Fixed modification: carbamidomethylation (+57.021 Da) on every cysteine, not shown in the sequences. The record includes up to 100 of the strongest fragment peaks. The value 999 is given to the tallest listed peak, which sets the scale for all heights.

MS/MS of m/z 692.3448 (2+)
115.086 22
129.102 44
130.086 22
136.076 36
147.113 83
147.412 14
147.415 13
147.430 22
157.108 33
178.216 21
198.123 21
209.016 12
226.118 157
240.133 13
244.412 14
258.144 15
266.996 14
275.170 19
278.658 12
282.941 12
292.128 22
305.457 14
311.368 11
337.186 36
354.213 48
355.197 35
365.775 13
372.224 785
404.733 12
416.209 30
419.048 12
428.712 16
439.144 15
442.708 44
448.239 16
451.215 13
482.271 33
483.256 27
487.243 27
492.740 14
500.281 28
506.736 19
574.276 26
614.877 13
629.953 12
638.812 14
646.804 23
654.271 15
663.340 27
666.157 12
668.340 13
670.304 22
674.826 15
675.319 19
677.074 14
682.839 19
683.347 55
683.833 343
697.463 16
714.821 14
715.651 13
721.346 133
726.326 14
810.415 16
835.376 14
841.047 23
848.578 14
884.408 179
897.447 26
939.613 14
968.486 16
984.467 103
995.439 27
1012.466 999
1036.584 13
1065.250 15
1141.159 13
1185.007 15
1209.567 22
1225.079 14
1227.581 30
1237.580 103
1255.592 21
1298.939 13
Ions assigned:
ion	m/z
y1	147.113
y2	275.170
y3	372.224
y4	500.281
y5	663.340
y6	810.415
y7	897.447
y8	968.486
y10	1227.581
b3	416.209
b4	487.243
b5	574.276
b6	721.346
b7	884.408
b7 2+	442.708
b8	1012.466
b8 2+	506.736
b10	1237.580
y1-H2O	129.102
y1-NH3	130.086
y2-NH3	258.144
y3-H2O	354.213
y3-NH3	355.197
y4-H2O	482.271
y4-NH3	483.256
y10-H2O	1209.567
b8-NH3	995.439
a8	984.467
prec-H2O 2+	683.347
prec-NH3 2+	683.833
internal-QP-CO	198.123
internal-QP	226.118
internal-YQ	292.128
Imm-Y	136.076
First choice: RQMASFYQPQK
Assignment confidence: 99%
Monoisotopic mass: 1382.6765 Da; Mass error: -1.1 ppm; Matched intensity: 82%; Measured neutral mass: 1382.675 Da; Order not fixed by the main ion series: Q2-M3

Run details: Sample details: run type: standard. Frag. method: HCD. Material: synthetic peptides.